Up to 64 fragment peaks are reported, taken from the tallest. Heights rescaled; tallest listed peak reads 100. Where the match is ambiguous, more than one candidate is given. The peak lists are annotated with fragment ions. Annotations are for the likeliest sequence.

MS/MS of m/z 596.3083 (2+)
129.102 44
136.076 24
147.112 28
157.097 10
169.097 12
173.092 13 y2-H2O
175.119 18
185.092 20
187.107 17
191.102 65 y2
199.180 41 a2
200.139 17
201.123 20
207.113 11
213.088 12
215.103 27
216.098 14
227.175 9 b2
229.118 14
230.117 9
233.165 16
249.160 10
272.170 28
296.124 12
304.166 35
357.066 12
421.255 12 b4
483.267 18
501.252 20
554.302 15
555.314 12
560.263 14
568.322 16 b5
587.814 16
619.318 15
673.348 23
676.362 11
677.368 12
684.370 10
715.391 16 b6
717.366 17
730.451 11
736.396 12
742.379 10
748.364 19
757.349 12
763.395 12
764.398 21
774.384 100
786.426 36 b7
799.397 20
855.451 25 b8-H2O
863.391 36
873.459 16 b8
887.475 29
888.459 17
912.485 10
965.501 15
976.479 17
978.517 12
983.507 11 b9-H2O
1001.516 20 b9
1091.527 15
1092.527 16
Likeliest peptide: IIGHFFASQTA
Probability: 99%
Elemental formula: C56H82N14O15; Mass error: -5.3 ppm; Bonds covered: 7 of 10; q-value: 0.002; Termini: one end was not made by the enzyme

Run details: The sample was prepared from Cricetulus griseus. Sample conditions: strain: CHO-K1 (monoclonal antibody producing); material: cells; medium: SFM-II; treatment: 37 °C (no shift). Proteolytic enzyme: trypsin. Mass spectrometer: Orbitrap Eclipse. Fragmentation method: HCD.